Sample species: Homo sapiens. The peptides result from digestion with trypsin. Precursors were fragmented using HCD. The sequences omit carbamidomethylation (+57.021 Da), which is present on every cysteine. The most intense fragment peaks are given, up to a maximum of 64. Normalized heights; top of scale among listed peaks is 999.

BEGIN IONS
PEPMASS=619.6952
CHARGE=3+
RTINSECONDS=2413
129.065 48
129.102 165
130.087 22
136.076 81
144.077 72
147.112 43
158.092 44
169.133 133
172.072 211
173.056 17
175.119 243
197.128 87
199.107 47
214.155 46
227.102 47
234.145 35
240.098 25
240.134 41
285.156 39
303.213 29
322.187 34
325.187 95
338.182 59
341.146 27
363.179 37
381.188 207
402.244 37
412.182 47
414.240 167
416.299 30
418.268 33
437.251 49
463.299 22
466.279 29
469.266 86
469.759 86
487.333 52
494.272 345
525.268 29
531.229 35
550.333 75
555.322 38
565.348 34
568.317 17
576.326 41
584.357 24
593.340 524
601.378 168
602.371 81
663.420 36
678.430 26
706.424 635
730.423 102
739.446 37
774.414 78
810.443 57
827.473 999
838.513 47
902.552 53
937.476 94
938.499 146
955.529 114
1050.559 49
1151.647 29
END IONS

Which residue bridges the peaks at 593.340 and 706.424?
Delta = 113.084; match: leucine or isoleucine (L/I) (residue mass 113.084).

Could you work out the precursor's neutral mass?
1856.064 Da [(m/z − 1.00728) × 3].

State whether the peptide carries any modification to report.
Affirmative: carbamylation on the N-terminus.

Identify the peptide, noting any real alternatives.
1) (+43.01)-ISHLVLPVQPENALKR [0.99]

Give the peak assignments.
129.10 [a1]; 158.09 [y1-NH3]; 169.13 [internal-PV-CO]; 175.12 [y1]; 197.13 [internal-PV]; 199.11 [internal-PE-CO]; 227.10 [internal-PE]; 303.21 [y2]; 325.19 [internal-PVQ]; 338.18 [internal-SHL]; 341.15 [internal-PEN]; 363.18 [b3-H2O]; 381.19 [b3]; 402.24 [b7²⁺]; 412.18 [internal-PENA]; 414.24 [y7²⁺]; 416.30 [y3]; 437.25 [internal-SHLV]; 466.28 [a4]; 469.27 [y8-H2O²⁺]; 469.76 [y8-NH3²⁺]; 487.33 [y4]; 494.27 [b4]; 525.27 [internal-PENAL]; 555.32 [b10-H2O²⁺]; 565.35 [a5]; 576.33 [y10²⁺]; 584.36 [y5-NH3]; 593.34 [b5]; 601.38 [y5]; 678.43 [a6]; 706.42 [b6]; 730.42 [y6]; 810.44 [y7-NH3]; 827.47 [y7]; 902.55 [b8]; 938.50 [y8-NH3]; 955.53 [y8]; 1151.65 [y10]

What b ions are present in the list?
b3, b4, b5, b6, b7 and b8.

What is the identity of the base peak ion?
It is y7 at m/z 827.473: the last 7 residues (PENALKR), charge 1+.

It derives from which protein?
Torsin-1A-interacting protein 1 (TOR1AIP1, Q5JTV8), residues 564 to 579.